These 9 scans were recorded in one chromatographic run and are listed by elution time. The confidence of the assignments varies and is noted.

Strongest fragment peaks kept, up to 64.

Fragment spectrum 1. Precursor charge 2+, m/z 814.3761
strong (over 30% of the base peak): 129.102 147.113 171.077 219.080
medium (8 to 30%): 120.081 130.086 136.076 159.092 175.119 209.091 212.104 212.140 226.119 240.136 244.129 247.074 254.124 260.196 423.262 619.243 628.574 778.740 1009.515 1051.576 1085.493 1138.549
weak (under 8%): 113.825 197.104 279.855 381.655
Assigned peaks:
147.113 → y1 +K
260.196 → y2 +L
423.262 → y3 +Y
1009.515 → y7
1138.549 → y8 +E
247.074 → b2 +DM
619.243 → b5 +DKE
129.102 → y1-H2O
130.086 → y1-NH3
219.080 → a2
136.076 → imm. Y
159.092 → imm. W
Rank 1: DMDKEWDREYLK
ID confidence: almost certain, 99%
Modified residues: none; Protein match: Calcium-transporting ATPase (CHLRE_02g145100v5, A0A2K3E3U6)

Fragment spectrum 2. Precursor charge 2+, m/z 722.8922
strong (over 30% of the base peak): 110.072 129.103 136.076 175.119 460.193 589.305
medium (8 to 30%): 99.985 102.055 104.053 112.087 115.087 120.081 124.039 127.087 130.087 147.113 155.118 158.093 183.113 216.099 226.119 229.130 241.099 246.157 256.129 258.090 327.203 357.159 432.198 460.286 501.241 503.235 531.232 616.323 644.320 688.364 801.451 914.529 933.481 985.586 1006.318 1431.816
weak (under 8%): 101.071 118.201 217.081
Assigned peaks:
175.119 → y1 +R
589.305 → y7
688.364 → y8 +V
801.451 → y9 +L
914.529 → y10 +L
985.586 → y11 +A
460.193 → b5
531.232 → b6 +A
644.320 → b7 +L
158.093 → y1-NH3
432.198 → a5
503.235 → a6
616.323 → a7
101.071 → imm. Q
110.072 → imm. H
112.087 → imm. R-NH3
Rank 1: [-17.0265]-QPGGHALLVGVGGSGR
ID confidence: highly likely, 90%
Modified residues: cyclisation to pyroglutamate on the N-terminus; Protein match: Uncharacterized protein (CHLRE_12g555950v5, A0A2K3D5V4)

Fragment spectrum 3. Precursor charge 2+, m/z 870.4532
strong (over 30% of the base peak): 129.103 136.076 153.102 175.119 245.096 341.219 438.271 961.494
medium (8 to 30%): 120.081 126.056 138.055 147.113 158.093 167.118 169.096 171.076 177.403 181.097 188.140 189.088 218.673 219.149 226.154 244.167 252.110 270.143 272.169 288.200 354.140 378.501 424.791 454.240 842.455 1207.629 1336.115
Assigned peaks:
147.113 → y1 +K
244.167 → y2 +P
341.219 → y3 +P
438.271 → y4 +P
842.455 → y8
189.088 → b2 +ST
129.103 → y1-H2O
226.154 → y2-H2O
171.076 → b2-H2O
120.081 → imm. F
Rank 1: STISNPAINDAFAPPPK
ID confidence: highly likely, 90%
Modified residues: none; Protein match: Uncharacterized protein (CHLRE_03g199871v5, A0A2K3DZJ7)

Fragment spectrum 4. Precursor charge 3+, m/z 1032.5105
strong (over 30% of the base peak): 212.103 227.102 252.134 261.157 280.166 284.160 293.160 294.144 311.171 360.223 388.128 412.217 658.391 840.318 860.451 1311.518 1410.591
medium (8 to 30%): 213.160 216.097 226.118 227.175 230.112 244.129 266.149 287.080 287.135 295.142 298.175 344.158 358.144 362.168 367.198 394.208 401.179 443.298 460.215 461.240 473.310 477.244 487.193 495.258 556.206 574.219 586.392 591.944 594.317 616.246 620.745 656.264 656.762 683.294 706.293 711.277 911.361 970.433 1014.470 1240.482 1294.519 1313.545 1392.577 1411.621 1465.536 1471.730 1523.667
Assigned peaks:
261.157 → y2 +NK
360.223 → y3 +V
473.310 → y4 +L
586.392 → y5 +I
212.103 → b2 +NP
311.171 → b3 +V
412.217 → b4 +T
970.433 → b17^2
244.129 → y2-NH3
293.160 → b3-H2O
294.144 → b3-NH3
394.208 → b4-H2O
495.258 → b5-H2O
594.317 → b6-H2O
280.166 → int(PVT-H2O)
287.135 → int(ANT)
298.175 → int(PVT)
358.144 → int(PEM)
401.179 → int(ANTN)
574.219 → int(PEMSE)
711.277 → int(PEMSEH)
Rank 1: NPVTTVTQC[+57.0215]VPEMSEHEANTNAVILVNK
ID confidence: highly likely, 90%
Modified residues: carbamidomethylation on C9

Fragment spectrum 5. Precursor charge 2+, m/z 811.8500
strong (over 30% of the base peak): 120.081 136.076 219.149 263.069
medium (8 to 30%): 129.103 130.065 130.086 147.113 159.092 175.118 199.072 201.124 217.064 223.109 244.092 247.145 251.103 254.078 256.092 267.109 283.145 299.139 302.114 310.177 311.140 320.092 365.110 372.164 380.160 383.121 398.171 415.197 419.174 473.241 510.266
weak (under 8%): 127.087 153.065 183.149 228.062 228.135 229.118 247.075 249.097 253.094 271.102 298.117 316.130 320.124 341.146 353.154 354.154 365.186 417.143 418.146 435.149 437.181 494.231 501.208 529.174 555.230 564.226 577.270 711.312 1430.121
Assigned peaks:
147.113 → y1 +K
310.177 → y2 +Y
473.241 → y3 +Y
263.069 → b2 +M[+15.9949]D
320.092 → b3 +G
129.103 → y1-H2O
130.086 → y1-NH3
199.072 → b2-CH4SO
256.092 → b3-CH4SO
244.092 → int(DGA)
415.197 → int(WDL)
136.076 → imm. Y
159.092 → imm. W
Rank 1: M[+15.9949]DGAMDVWDLYYK
ID confidence: highly likely, 85%
Next best: MDGAM[+15.9949]DVWDLYYK [less likely, 5%]
Positional isomers that this scan does not fully resolve.
Modified residues: oxidation on M1

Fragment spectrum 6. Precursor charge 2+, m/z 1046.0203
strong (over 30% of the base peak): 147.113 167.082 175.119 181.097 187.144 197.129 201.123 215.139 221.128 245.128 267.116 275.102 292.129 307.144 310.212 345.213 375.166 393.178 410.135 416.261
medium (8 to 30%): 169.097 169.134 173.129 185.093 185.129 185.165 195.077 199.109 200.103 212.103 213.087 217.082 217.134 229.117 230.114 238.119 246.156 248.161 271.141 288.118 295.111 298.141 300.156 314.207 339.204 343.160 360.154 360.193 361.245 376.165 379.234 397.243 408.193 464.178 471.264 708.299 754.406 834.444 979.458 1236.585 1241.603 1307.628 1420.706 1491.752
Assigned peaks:
175.119 → y1 +R
416.261 → y3 +LQ
979.458 → y8
1236.585 → y11 +SGI
1307.628 → y12 +A
1420.706 → y13 +L
1491.752 → y14 +A
200.103 → b2 +QA
271.141 → b3 +A
471.264 → b5 +LS
Rank 1: QAALSEALASGISTEMDLQR
ID confidence: almost certain, 99%
Modified residues: none; Protein match: Intraflagellar transport protein 81 (IFT81, Q68RJ5)

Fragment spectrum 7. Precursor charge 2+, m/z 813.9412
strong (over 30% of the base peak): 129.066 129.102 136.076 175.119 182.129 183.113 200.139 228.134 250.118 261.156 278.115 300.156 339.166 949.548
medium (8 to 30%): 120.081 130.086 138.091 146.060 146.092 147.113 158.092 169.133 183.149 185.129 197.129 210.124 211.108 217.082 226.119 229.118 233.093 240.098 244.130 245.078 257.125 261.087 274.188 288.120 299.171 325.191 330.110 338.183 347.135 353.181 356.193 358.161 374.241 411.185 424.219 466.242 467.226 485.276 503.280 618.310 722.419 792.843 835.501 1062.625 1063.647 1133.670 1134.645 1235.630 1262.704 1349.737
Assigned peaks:
175.119 → y1 +R
274.188 → y2 +V
722.419 → y6
835.501 → y7 +L
949.548 → y8 +N
1062.625 → y9 +L
1133.670 → y10 +A
1262.704 → y11 +E
1349.737 → y12 +S
278.115 → b2 +NY
158.092 → y1-NH3
261.087 → b2-NH3
347.135 → b3-H2O
250.118 → a2
288.120 → int(SEA)
299.171 → int(ALN)
136.076 → imm. Y
Rank 1: NYSEALNLYTAIVR
ID confidence: highly likely, 90%
Modified residues: none
Likely co-fragmented peptide: QVQQLADLIDEINK [z=2] - y1 147.113, b2 228.134, y2 261.156, b3 356.193, y3 374.241, y4 503.280, y5 618.310

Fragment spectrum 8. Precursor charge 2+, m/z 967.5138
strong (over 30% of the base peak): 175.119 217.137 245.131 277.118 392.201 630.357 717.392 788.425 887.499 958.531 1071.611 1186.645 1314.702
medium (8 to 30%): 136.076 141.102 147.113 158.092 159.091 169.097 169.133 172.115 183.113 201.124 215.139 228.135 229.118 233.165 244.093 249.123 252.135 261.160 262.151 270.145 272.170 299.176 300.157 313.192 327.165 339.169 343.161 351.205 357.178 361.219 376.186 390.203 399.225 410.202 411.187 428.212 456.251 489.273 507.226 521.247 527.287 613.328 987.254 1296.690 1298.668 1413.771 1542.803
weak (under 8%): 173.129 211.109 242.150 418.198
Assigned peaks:
175.119 → y1 +R
262.151 → y2 +S
361.219 → y3 +V
630.357 → y6 +PAT
717.392 → y7 +S
788.425 → y8 +A
887.499 → y9 +V
958.531 → y10 +A
1071.611 → y11 +L
1186.645 → y12 +D
1314.702 → y13 +Q
1413.771 → y14 +V
1542.803 → y15 +E
245.131 → b2 +ML
392.201 → b3 +F
521.247 → b4 +E
158.092 → y1-NH3
613.328 → y6-NH3
1296.690 → y13-H2O
217.137 → a2
141.102 → int(PA-CO)
169.097 → int(PA)
173.129 → int(TV-CO)
183.113 → int(TV-H2O)
201.124 → int(TV)
211.109 → int(EV-H2O)
228.135 → int(VQ)
229.118 → int(EV)
233.165 → int(LF-CO)
242.150 → int(AVA)
244.093 → int(QD)
249.123 → int(FE-CO)
252.135 → int(PAT-H2O)
261.160 → int(LF)
270.145 → int(PAT)
277.118 → int(FE)
300.157 → int(DLA)
327.165 → int(ASPA)
339.169 → int(EVQ-H2O)
343.161 → int(VQD)
357.178 → int(EVQ)
376.186 → int(FEV)
390.203 → int(LFE)
399.225 → int(DLAV)
428.212 → int(QDLA)
489.273 → int(LFEV)
Rank 1: MLFEVQDLAVASPATVSR
ID confidence: about even, 50%
Next best: MIFEVQDLAVASPATVSR [about even, 50%]
Mass alone cannot separate the I and L versions.

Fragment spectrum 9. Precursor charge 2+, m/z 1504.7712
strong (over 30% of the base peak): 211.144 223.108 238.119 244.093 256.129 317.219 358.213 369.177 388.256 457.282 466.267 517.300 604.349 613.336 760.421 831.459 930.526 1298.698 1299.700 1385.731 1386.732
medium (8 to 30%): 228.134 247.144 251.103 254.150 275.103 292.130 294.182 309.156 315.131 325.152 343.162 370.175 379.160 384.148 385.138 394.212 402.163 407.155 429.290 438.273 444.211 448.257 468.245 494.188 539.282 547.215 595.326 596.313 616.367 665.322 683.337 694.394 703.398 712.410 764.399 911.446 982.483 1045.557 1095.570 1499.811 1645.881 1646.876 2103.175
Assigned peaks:
317.219 → y3 +LGK
388.256 → y4 +A
517.300 → y5 +E
616.367 → y6 +V
703.398 → y7 +S
760.421 → y8 +G
831.459 → y9 +A
930.526 → y10 +V
1045.557 → y11 +D
1298.698 → y14 +PGV
1385.731 → y15 +S
1645.881 → y17 +FL
251.103 → b2 +SY
379.160 → b3 +Q
494.188 → b4 +D
547.215 → b5-H2O
223.108 → a2
228.134 → int(VAG)
238.119 → int(ASP-H2O)
254.150 → int(PGV)
256.129 → int(ASP)
315.131 → int(QDA)
343.162 → int(SPGT)
358.213 → int(PIF)
369.177 → int(PGVD)
394.212 → int(FVF)
402.163 → int(QDAS)
407.155 → int(YQD)
457.282 → int(PIFV)
466.267 → int(PGTPI)
468.245 → int(PGVDV)
539.282 → int(PGVDVA)
604.349 → int(PIFVF)
613.336 → int(PGTPIF)
1299.700 → y14+i
1386.732 → y15+i
1646.876 → y17+i
Rank 1: SYQDASPGTPIFVFLSPGVDVAGSVEALGK
ID confidence: almost certain, 99%
Modified residues: none

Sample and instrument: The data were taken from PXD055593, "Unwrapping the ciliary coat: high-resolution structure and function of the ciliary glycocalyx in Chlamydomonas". Species sampled: Chlamydomonas reinhardtii. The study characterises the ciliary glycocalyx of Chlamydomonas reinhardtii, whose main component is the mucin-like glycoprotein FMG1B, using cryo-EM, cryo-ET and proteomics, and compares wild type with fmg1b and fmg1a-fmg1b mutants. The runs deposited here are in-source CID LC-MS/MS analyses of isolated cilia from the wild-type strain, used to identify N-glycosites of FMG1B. Experimental condition: strain: M32; genotype: wild type; material: isolated cilia. Proteins were subjected to digestion with trypsin. Note that the data were acquired on Q Exactive HF with HCD fragmentation.